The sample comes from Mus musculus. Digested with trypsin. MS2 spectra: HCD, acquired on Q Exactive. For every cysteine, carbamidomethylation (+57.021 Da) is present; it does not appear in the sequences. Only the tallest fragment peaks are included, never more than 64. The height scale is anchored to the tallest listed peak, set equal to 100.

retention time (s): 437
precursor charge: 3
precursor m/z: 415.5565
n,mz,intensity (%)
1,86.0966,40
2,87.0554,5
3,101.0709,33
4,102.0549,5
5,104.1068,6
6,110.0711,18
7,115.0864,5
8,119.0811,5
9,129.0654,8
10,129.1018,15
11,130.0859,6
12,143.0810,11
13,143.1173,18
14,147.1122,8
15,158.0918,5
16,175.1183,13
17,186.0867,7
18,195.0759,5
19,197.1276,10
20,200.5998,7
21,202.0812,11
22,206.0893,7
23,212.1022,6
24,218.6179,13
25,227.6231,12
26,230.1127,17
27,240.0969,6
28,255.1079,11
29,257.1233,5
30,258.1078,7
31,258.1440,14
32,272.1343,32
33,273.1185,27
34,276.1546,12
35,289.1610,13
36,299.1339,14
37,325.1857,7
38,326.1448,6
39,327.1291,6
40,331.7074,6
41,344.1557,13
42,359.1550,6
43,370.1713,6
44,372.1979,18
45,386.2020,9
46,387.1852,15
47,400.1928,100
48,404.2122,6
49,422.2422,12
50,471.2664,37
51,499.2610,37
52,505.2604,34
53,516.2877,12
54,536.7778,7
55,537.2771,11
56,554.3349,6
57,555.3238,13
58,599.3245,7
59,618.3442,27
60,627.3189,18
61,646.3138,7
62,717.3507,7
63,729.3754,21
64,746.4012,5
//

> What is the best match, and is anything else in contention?
RDQVQITQEK
Estimated probability: 99%

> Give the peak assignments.
b3 at 400.1928; L/I immonium at 86.0966; a4 at 471.2664; b4 at 499.2610; y4 at 505.2604; Q immonium at 101.0709; b2 at 272.1343; y5 at 618.3442; y6-NH3 at 729.3754; a3 at 372.1979; b5 at 627.3189; int. TQ at 230.1127; y3-NH3 at 387.1852; y1-H2O at 129.1018; y2-H2O at 258.1440; y2 at 276.1546; b2-NH3 at 255.1079; y3-H2O at 386.2020; y1 at 147.1122; b3²⁺ at 200.5998; a5 at 599.3245; int. QE at 258.1078; int. TQE at 359.1550; y3 at 404.2122; int. TQ-H2O at 212.1022; y1-NH3 at 130.0859; int. QE-H2O at 240.0969; y6 at 746.4012; E immonium at 102.0549

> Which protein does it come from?
Titin (Ttn, A2ASS6), residues 638 to 647.

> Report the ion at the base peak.
The annotation at m/z 400.1928 is b3, which stands for the first 3 residues (RDQ), charge 1+.

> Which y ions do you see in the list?
y1, y2, y3, y4, y5 and y6.

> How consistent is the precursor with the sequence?
The calculated value is m/z 415.5580, and the resulting error is -3.5 ppm.